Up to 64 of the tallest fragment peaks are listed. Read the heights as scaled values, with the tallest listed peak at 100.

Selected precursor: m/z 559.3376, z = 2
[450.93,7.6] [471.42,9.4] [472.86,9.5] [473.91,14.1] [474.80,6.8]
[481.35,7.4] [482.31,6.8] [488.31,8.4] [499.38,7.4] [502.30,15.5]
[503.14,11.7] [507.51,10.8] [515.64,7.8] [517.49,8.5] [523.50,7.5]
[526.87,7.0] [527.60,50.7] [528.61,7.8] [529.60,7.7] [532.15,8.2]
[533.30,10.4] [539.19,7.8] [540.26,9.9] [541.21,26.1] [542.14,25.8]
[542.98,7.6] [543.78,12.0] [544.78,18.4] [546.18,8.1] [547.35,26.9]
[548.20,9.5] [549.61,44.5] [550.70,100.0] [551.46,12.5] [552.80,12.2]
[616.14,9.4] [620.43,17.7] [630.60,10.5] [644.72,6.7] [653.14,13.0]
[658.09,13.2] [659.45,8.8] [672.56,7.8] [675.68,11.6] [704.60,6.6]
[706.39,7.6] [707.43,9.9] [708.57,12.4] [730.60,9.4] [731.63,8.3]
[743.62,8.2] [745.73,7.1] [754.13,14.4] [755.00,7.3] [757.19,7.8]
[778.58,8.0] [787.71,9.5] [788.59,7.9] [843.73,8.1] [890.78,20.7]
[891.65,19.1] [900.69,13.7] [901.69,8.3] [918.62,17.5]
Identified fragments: y4 = 517.49; y5 = 630.60; y6 = 743.62; b4 = 488.31; y4-H2O = 499.38; p-H2O(2+) = 550.70
Potential peptides:
1. NIM(ox)LIELKK (0.50)
2. NIM(ox)LLELKK (0.50)

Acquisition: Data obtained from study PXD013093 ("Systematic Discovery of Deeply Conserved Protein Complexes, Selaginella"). Sample from Selaginella moellendorffii. Experimental condition: run type: fraction series; material: green tissue; extract: native protein extract, size exclusion chromatography; fraction: SEC fraction 12. Proteins were cut into peptides with trypsin. The instrument in this experiment was Orbitrap Fusion Lumos. Fragments were measured at unit resolution, so match them within 0.5 m/z.